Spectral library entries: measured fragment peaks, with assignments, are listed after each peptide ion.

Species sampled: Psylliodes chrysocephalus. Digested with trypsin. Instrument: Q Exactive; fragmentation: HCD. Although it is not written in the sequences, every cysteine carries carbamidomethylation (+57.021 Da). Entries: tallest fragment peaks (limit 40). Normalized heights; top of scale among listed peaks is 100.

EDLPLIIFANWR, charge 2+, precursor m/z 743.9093
116.071 6
120.081 10 F immonium
129.103 5
136.076 6
147.113 6
159.092 8 W immonium
175.119 9 y1
183.149 54 internal LP-CO
187.144 11
199.071 4
199.181 5
211.144 66 internal LP
217.081 6 a2
227.066 18 b2-H2O
244.093 5
245.077 61 b2
324.228 35 internal LPL
340.151 4 b3-H2O
354.165 6
358.160 11 b3
361.197 5 y2
409.317 5
426.222 5
437.204 14 b4-H2O
437.311 9 internal LPLI
455.213 10 b4
475.242 10 y3
522.293 8
540.304 5 a5
546.279 23 y4
550.287 12 b5-H2O
565.329 23 y9++
568.298 16 b5
681.382 7 b6
693.346 67 y5
806.430 100 y6
919.514 64 y7
1032.600 22 y8
1129.651 70 y9
1159.611 6
Reliability: secure, 99%

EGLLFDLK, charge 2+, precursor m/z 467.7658
70.066 6
72.081 11
84.045 5 E-H2O immonium
84.081 4 K-NH3 immonium
86.097 100 L/I immonium
102.055 5 a1
120.081 16 F immonium
129.102 10 y1-H2O
130.086 5 y1-NH3
136.076 5
143.118 3
147.113 14 y1
169.060 6 b2-H2O
175.119 7
185.165 28
187.071 5 b2
199.180 4
213.160 6
219.080 3
254.150 5
260.197 25 y2
334.154 3
367.233 4
375.224 11 y3
376.184 5 internal LFD
392.170 4
400.201 16
400.535 9
400.869 4
416.261 7
421.689 5
438.543 4
457.204 3
463.197 5
493.199 6
522.292 23 y4
575.314 3
599.796 3
635.377 13 y5
722.384 10
Reliability: secure, 99%

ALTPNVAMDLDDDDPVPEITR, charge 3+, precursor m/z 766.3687
169.133 15 internal PV-CO
175.119 6 y1
185.129 9 b2
197.128 8 internal PV
201.124 7 internal DL-CO
212.103 8 internal PN
227.102 5 internal PE
229.117 6 internal DL
231.060 4 internal DD
274.122 11
276.167 5 y2
286.177 6 b3
308.176 32 y5++
311.171 12 internal PNV
318.112 4 internal AMD
346.087 4 internal DDD
382.207 5 internal PNVA
389.252 9 y3
393.141 5
404.198 6
406.240 6 y7++
461.117 5 internal DDDD
518.305 5
578.332 6 b6-H2O
596.343 10 b6
615.346 100 y5
628.273 6 internal PNVAMD
714.420 6 y6
732.442 7
756.464 4
811.468 52 y7
862.494 5
926.514 9
975.578 5
1095.572 12
1156.549 4 y10
1201.463 8
1253.648 4
1258.632 5
1271.547 4
Reliability: secure, 99%

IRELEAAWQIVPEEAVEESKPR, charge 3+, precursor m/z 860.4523
187.087 3
214.119 3
227.103 4 internal PE
249.124 4
272.171 4 y2
315.144 8 internal WQ
356.145 6 internal PEE
362.208 4
427.182 4 internal PEEA
471.264 5
485.261 17 b8++
487.297 4 y4
493.774 7
549.290 33 b9++
591.838 3
605.834 14 b10++
616.341 4 y5
635.818 37 y11++
641.364 4 b5
685.352 9 y12++
712.402 4 b6
745.386 8 y6
783.436 29 b7
844.449 6 y7
915.490 7 y8
969.519 12 b8
1027.147 3
1044.538 7 y9
1097.574 30 b9
1173.573 5 y10
1182.652 3
1210.658 18 b10
1259.512 5
1270.628 100 y11
1281.733 5 a11
1309.726 22 b11
1311.709 3
1369.695 11 y12
1377.625 7
1482.782 4 y13
Reliability: secure, 99%

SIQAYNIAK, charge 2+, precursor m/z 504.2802
70.066 19
74.061 10
84.045 12 Q-NH3 immonium
84.081 8 K-NH3 immonium
86.097 27 L/I immonium
101.071 17 Q immonium
104.053 8
129.066 7
129.102 14 y1-H2O
130.086 8 y1-NH3
136.076 17 Y immonium
147.113 19 y1
168.065 8
173.128 100 a2
175.118 8
185.092 9
201.124 17 b2
203.103 47
207.113 9
218.150 10 y2
231.097 33
235.107 15
240.098 15
248.160 7
278.113 6
304.161 11
395.217 21
492.281 36
517.333 7
564.279 9
608.344 7 y5
618.383 10
660.319 13
677.366 9
679.379 12 y6
705.394 6
749.422 10
776.430 22
790.413 12 b7
807.437 13 y7
Reliability: secure, 99%

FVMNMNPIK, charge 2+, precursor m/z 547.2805
84.081 2 K-NH3 immonium
86.097 7 L/I immonium
94.153 2
94.160 1
104.053 7 M immonium
120.081 75 F immonium
129.102 4 y1-H2O
130.086 3 y1-NH3
136.076 4
147.113 8 y1
155.118 2
159.092 2
175.119 2
183.150 4 internal PI-CO
203.121 3
211.144 3 internal PI
219.149 100 a2
240.134 2
246.091 8 internal MN
247.144 27 b2
260.196 2 y2
325.187 2 internal NPI
339.236 2 y3-H2O
357.249 25 y3
360.133 2 internal NMN
377.130 2 internal MNM
409.234 2
454.266 3 y4-NH3
471.292 7 y4
491.172 4 internal MNMN
571.202 2
588.226 2
602.332 6 y5
699.349 2 y6-NH3
716.375 16 y6
830.389 2 y7-NH3
847.416 47 y7
946.487 5 y8
Reliability: secure, 99%